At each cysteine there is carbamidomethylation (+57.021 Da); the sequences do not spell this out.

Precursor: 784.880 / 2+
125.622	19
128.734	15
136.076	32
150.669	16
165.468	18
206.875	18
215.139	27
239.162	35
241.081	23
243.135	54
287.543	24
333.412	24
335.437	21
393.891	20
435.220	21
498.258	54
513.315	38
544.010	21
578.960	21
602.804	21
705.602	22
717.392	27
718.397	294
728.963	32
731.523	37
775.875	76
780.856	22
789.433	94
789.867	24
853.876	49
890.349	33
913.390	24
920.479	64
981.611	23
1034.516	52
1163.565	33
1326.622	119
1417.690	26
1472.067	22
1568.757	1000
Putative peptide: EIYENMAPGENK[Label:13C(6)15N(2)]R[Label:13C(6)15N(4)]
Match confidence: 99%
Mods: a heavy SILAC label on K12 and a heavy SILAC label on R13
Molecular formula: C53[13C]12H103N13[15N]6O23S
Calculated monoisotopic mass: 1567.7420 Da
Explained intensity: 71%
From protein: 26S proteasome non-ATPase regulatory subunit 2 (PSMD2, Q13200)
Location: 108-120
Order not shown by the fragments: E1-I2, P8-R13
Ions assigned: imm(Y) at 136.076 | a(2) at 215.139 | b(2) at 243.135 | y(6) at 718.397 | p-H2O^2 at 775.875 | y(7) at 789.433 | y(8) at 920.479 | y(9) at 1034.516 | y(10) at 1163.565 | y(11) at 1326.622 | p at 1568.757

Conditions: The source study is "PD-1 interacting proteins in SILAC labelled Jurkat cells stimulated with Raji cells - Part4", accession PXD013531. Source organism: Homo sapiens. Recorded for this sample: strain: Jurkat T cells with heavy-labelled Raji B cells; material: PD-1-OST affinity-purified complexes from cell lysate; extract: Strep-Tactin affinity purification. For digestion, trypsin was used. The spectra were recorded on Orbitrap Fusion Lumos. Multiply charged fragments may be listed at their singly charged m/z, since the data were charge-deconvoluted.